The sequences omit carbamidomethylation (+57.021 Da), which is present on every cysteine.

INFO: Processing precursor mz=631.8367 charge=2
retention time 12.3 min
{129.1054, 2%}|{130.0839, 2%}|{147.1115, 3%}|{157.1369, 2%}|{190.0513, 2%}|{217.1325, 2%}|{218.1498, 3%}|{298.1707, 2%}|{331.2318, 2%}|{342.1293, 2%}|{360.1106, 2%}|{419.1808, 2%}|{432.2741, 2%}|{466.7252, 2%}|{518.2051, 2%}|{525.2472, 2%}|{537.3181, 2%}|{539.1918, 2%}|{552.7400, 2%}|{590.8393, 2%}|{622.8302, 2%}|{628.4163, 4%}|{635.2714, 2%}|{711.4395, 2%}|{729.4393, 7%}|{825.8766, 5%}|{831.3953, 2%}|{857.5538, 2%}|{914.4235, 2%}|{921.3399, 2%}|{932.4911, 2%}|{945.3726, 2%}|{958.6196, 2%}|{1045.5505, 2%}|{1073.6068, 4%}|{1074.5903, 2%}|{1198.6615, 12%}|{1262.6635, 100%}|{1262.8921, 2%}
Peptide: (ac)-M(ox)DTKTPVTLAK [0.99]
PTMs: acetylation on the N-terminus and oxidation on M1
Chemical formula: C54H95N13O19S
Precursor mass error: +0.0 ppm
Matched intensity: 73%
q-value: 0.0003
Neutral mass: 1261.659 Da
Residues the ladder does not order: D2-T3, P6-V7
Peak annotations: 130.0839 -> y1-NH3, 147.1115 -> y1, 190.0513 -> b1, 218.1498 -> y2, 331.2318 -> y3, 342.1293 -> b3-CH4SO, 432.2741 -> y4, 466.7252 -> b8++, 537.3181 -> y10++, 622.8302 -> precursor-H2O++, 635.2714 -> b5, 711.4395 -> y7-H2O, 729.4393 -> y7, 831.3953 -> b7, 857.5538 -> y8, 914.4235 -> b8-H2O, 1073.6068 -> y10, 1262.6635 -> precursor

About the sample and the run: Recorded for this sample: organism: Schwanniomyces etchellsii; strain: CECT 11406; material: yeast cells. Digestion: trypsin. The peptides were measured on TripleTOF 6600+.